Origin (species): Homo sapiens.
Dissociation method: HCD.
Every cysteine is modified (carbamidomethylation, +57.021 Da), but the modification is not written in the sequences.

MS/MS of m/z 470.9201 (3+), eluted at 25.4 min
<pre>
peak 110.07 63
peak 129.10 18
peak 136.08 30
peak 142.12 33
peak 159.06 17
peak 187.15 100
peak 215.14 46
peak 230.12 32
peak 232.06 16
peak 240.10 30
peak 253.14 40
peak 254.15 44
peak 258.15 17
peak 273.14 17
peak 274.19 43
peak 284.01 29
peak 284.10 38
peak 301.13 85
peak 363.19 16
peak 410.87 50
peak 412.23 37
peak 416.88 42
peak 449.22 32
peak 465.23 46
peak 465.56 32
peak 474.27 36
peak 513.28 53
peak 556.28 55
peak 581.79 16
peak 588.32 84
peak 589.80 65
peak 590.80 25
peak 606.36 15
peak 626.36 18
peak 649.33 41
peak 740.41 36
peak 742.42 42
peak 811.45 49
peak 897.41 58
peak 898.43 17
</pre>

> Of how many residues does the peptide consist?
It has 12 residues.

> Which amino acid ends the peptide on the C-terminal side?
Lysine [K].

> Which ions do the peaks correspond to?
412.23 = y(3), 513.28 = y(4), 626.36 = y(5), 740.41 = y(6), 811.45 = y(7), 649.33 = y(11)²⁺, 215.14 = b(2), 129.10 = y(1)-H2O, 258.15 = y(2)-NH3, 589.80 = y(10)-H2O²⁺, 187.15 = a(2), 110.07 = H immonium

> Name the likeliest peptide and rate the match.
LTQEQANLTHQK
How sure: 0.99

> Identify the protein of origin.
Oxidized low-density lipoprotein receptor 1 (OLR1, P78380), residues 67 to 78.

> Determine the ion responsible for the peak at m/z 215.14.
That peak, m/z 215.14, is b(2): the first 2 residues (LT), charge 1+.